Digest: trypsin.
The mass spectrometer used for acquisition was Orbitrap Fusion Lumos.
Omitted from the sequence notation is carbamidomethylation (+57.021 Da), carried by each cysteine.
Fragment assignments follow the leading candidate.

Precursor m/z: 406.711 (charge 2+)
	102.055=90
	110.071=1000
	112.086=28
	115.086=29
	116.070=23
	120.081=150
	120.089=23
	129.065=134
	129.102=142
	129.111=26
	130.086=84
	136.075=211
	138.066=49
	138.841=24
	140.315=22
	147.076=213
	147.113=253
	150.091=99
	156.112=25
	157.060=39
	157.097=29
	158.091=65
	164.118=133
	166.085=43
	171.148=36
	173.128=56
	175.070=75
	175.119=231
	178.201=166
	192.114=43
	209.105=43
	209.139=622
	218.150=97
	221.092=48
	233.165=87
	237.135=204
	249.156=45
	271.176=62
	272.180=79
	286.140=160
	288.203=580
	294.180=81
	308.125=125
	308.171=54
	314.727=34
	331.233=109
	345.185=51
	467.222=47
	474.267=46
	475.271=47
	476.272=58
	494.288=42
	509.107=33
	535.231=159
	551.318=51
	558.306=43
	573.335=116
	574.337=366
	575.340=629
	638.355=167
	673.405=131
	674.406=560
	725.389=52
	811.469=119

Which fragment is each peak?
147.113 (y1), 147.076 (a2), 136.075 (imm(Y)), 638.355 (y6), 129.102 (y1-H2O), 331.233 (y3), 218.150 (y2), 130.086 (y1-NH3), 175.070 (b2), 725.389 (y7), 551.318 (y5), 494.288 (y4), 157.060 (b2-H2O)

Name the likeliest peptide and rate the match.
  SSSGYLAK, probability 99%